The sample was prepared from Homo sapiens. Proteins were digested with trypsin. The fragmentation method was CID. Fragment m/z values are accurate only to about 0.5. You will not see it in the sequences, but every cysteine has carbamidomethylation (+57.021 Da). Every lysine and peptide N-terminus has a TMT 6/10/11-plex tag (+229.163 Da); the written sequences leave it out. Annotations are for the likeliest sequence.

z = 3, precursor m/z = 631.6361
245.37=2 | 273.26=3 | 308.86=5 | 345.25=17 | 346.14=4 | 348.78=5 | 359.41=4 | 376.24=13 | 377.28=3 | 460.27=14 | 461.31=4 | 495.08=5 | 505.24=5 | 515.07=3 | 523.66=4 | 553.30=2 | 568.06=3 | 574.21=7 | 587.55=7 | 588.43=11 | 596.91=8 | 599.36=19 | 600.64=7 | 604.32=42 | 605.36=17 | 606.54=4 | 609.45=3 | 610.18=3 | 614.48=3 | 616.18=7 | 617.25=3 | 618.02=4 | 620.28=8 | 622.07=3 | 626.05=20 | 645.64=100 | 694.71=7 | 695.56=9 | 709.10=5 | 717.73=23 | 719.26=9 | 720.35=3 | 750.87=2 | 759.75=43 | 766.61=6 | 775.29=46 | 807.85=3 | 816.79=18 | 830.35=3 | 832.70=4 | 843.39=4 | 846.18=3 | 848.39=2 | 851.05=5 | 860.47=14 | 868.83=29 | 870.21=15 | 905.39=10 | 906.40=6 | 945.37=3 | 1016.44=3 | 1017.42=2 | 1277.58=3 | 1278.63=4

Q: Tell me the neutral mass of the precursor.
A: Computed: 1891.886 Da. Method: (m/z − 1.00728) × 3.

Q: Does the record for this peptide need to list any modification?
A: None.

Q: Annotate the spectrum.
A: 308.86 is b3^2; 345.25 is b1; 376.24 is y3; 377.28 is y3 iso1; 460.27 is b2; 461.31 is b2 iso1; 505.24 is y4; 599.36 is b3-NH3; 604.32 is y5; 605.36 is y5 iso1; 626.05 is parent-H2O^3; 645.64 is b9^2; 717.73 is y12^2; 719.26 is y6; 720.35 is y6 iso1; 759.75 is b11^2; 775.29 is y13^2; 816.79 is b12^2; 830.35 is y7-H2O; 843.39 is b5-NH3; 848.39 is y7; 860.47 is b5; 905.39 is y8; 906.40 is y8 iso1; 1016.44 is y9-NH3; 1017.42 is y9-NH3 iso1; 1277.58 is y11

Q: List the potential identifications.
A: DDRPFQGEDVENSR (confidence 99%)